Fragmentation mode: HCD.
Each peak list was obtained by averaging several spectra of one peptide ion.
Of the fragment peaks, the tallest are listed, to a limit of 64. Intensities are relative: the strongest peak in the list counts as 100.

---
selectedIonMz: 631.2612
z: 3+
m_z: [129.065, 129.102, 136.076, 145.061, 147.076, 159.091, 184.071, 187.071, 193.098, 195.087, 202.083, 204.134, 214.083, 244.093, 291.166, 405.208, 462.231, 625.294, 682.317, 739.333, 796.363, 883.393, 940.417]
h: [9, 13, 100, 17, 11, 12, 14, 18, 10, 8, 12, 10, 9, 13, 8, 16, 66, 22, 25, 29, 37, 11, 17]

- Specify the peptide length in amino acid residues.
  The peptide has 23 residues.

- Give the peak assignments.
  204.13 y2 +GK
291.17 y3 +S
405.21 y5 +GG
462.23 y6 +G
625.29 y7 +Y
682.32 y8 +G
739.33 y9 +G
796.36 y10 +G
883.39 y11 +S
940.42 y12 +G
202.08 b3 +GGS
129.10 y1-18
184.07 b3-18
145.06 int(GS)
187.07 int(GE)
244.09 int(GGE)
136.08 Y immonium

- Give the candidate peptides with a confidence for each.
  GGSYGGGEEASGSGGGYGGGSGK (confidence 0.99)

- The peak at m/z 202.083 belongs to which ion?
  At m/z 202.083: b3, corresponding to the first 3 residues (GGS), charge 1+.